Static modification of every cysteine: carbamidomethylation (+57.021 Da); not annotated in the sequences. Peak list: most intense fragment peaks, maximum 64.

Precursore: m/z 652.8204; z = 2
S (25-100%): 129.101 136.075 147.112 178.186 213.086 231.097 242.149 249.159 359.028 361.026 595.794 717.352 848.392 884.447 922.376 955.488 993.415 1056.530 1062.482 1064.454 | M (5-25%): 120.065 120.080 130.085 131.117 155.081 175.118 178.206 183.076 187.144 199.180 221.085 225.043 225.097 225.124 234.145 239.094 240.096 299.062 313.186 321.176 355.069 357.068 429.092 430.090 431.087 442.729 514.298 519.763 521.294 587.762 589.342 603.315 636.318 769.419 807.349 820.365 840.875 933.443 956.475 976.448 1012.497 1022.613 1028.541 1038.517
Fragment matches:
y2-H2O: 231.10
b2: 242.15
b7: 884.45
b8: 955.49
b9: 1056.53
b9-H2O: 1038.52
b7++: 442.73
b6: 769.42
b9-H2O++: 519.76
b2-NH3: 225.12
y1: 120.07
y10-NH3++: 587.76
a9: 1028.54
Candidate peptides: {"LQRELEDATET": "secure, 99%"}
Mass error: +0.5 ppm | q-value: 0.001 | Cleavage: one end was not made by the enzyme | Residues whose order the peaks leave open: L1-Q2, R3-E6

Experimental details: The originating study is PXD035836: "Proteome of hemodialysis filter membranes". The specimen is from Homo sapiens. Protein cleavage by trypsin. Precursors were fragmented using HCD.